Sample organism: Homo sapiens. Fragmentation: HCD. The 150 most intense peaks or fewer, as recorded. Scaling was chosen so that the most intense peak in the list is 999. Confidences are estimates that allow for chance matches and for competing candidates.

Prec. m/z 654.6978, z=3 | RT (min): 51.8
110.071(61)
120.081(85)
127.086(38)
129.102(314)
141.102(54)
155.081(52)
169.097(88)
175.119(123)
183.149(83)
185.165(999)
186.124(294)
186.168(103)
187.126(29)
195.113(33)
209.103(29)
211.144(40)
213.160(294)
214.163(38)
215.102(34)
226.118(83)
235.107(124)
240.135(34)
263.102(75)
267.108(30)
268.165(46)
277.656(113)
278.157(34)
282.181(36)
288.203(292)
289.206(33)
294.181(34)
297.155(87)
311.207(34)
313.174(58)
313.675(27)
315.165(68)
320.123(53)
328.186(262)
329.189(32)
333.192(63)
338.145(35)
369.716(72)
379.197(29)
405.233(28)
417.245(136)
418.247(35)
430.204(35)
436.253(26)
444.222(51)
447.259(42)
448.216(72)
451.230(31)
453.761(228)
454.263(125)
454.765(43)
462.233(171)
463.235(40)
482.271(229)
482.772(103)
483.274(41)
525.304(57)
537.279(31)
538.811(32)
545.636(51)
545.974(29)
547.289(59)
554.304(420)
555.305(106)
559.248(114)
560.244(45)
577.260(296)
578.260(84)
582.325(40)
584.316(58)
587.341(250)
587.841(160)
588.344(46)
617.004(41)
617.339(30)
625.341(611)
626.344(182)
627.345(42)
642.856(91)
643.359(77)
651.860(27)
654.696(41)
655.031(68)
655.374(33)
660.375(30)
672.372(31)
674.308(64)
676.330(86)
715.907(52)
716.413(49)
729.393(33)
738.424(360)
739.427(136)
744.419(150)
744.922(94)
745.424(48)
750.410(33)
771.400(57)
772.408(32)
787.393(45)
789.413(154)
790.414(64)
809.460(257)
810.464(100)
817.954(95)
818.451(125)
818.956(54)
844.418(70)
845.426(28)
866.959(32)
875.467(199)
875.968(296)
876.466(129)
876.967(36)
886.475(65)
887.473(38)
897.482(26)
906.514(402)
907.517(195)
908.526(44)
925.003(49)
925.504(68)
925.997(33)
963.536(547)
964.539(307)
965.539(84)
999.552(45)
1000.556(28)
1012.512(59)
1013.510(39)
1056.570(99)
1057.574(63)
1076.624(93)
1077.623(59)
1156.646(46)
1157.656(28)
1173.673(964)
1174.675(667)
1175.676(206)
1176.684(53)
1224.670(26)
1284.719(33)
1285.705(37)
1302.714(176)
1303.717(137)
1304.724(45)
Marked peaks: 110.071 -> immonium H | 120.081 -> immonium F | 127.086 -> int. GP-CO | 141.102 -> int. PA-CO | 155.081 -> int. GP | 169.097 -> int. PA | 175.119 -> y1 | 183.149 -> int. PL-CO | 185.165 -> a2 | 186.124 -> int. GK | 186.168 -> a2+i | 187.126 -> int. GK+i | 209.103 -> int. AH | 211.144 -> int. PL | 213.160 -> b2 | 214.163 -> b2+i | 215.102 -> int. VD | 226.118 -> int. GPA | 235.107 -> int. DF-CO | 263.102 -> int. DF | 267.108 -> int. HE | 268.165 -> int. PLG | 277.656 -> y4^2 | 278.157 -> y4^2+i | 282.181 -> int. PAL | 288.203 -> y2 | 289.206 -> y2+i | 297.155 -> int. GKE-H2O | 313.174 -> y5^2 | 313.675 -> y5^2+i | 315.165 -> int. GKE | 320.123 -> int. DFG | 328.186 -> b3 | 329.189 -> b3+i | 333.192 -> int. FGK | 338.145 -> int. AHE | 369.716 -> y6^2 | 405.233 -> y7^2 | 417.245 -> y3 | 418.247 -> y3+i | 436.253 -> int. PLGPA | 448.216 -> int. DFGK | 451.230 -> int. LAHE | 453.761 -> y8^2 | 454.263 -> y8^2+i | 454.765 -> y8^2+2i | 462.233 -> int. FGKE | 463.235 -> int. FGKE+i | 482.271 -> y9^2 | 482.772 -> y9^2+i | 483.274 -> y9^2+2i | 537.279 -> y4-NH3 | 538.811 -> y10^2 | 545.636 -> y15^3 | 545.974 -> y15^3+i | 554.304 -> y4 | 555.305 -> y4+i | 587.341 -> y11^2 | 587.841 -> y11^2+i | 588.344 -> y11^2+2i | 617.004 -> y17^3 | 617.339 -> y17^3+i | 625.341 -> y5 | 626.344 -> y5+i | 627.345 -> y5+2i | 642.856 -> y12-H2O^2 | 643.359 -> y12-H2O^2+i | 651.860 -> y12^2 | 654.696 -> precursor^3 | 655.031 -> precursor^3+i | 660.375 -> b6 | 715.907 -> y13^2 | 716.413 -> y13^2+i | 738.424 -> y6 | 739.427 -> y6+i | 744.419 -> y14^2 | 744.922 -> y14^2+i | 745.424 -> y14^2+2i | 771.400 -> b7-H2O | 772.408 -> b7-H2O+i | 789.413 -> b7 | 790.414 -> b7+i | 809.460 -> y7 | 810.464 -> y7+i | 817.954 -> y15^2 | 818.451 -> y15^2+i | 818.956 -> y15^2+2i | 866.959 -> y16-NH3^2 | 875.467 -> y16^2 | 875.968 -> y16^2+i | 876.466 -> y16^2+2i | 876.967 -> y16^2+3i | 906.514 -> y8 | 907.517 -> y8+i | 908.526 -> y8+2i | 925.003 -> y17^2 | 925.504 -> y17^2+i | 963.536 -> y9 | 964.539 -> y9+i | 965.539 -> y9+2i | 999.552 -> b9 | 1000.556 -> b9+i | 1056.570 -> b10 | 1057.574 -> b10+i | 1076.624 -> y10 | 1077.623 -> y10+i | 1156.646 -> y11-NH3 | 1157.656 -> y11-NH3+i | 1173.673 -> y11 | 1174.675 -> y11+i | 1175.676 -> y11+2i | 1176.684 -> y11+3i | 1224.670 -> b12 | 1302.714 -> y12 | 1303.717 -> y12+i | 1304.724 -> y12+2i
Proposed peptide: LVDFGKEPLGPALAHELR
Reliability: 99%
Close rivals: -
Mods: none; Formula: C90H144N24O25; Mass error: -1.0 ppm; Matched intensity: 87%; Backbone bonds with an ion: 17 of 17; Source protein: Methanethiol oxidase (SELENBP1, Q13228); Location: 443-460; Measured neutral mass: 1961.072 Da; Order not shown by the fragments: none